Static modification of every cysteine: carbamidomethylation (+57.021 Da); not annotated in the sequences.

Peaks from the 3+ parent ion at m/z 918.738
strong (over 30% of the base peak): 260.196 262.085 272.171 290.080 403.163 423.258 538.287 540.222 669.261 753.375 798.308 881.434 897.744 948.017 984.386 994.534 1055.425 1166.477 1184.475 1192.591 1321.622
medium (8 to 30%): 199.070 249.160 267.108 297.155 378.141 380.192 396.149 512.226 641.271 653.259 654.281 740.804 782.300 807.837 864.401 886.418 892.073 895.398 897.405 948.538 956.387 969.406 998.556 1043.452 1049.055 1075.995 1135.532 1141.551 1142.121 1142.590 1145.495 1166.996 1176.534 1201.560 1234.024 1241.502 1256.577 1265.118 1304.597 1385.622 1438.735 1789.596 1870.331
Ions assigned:
260.20,y2
423.26,y3
538.29,y4
753.38,y6
881.43,y7
1141.55,y9
1256.58,y10
1385.62,y11
1176.53,y19 2+
290.08,b2
403.16,b3
540.22,b4
669.26,b5
798.31,b6
984.39,b7
1055.43,b8
1184.48,b9
1241.50,b10
1166.48,b19 2+
864.40,y7-NH3
1321.62,y11-CH4SO
740.80,b12-H2O 2+
262.09,a2
512.23,a4
641.27,a5
956.39,a7
897.41,precursor-CH4SO 3+
267.11,HE internal
378.14,HEE-H2O internal
380.19,EIH internal
396.15,HEE internal
897.74,precursor-CH4SO 3+ isotope
Peptide candidates: {"CEIHEEWAEGKEDM[+15.9949]LQSQDYLK": "high, 99%"}
Modifications: oxidation on M14
Calculated monoisotopic mass: 2753.1949 Da
Intensity explained: 67%
Source protein: F-actin cross-linking protein (MEDL_7186, A0A8S3Q5J1)
Location: 400-421

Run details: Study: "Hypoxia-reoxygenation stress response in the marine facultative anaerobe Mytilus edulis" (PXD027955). Sample origin: Mytilus edulis. Conditions of this sample: material: digestive gland mitochondria; extract: phosphoprotein enrichment; treatment: normoxic control. Digestion enzyme: trypsin. Mass spectrometer used: Q Exactive.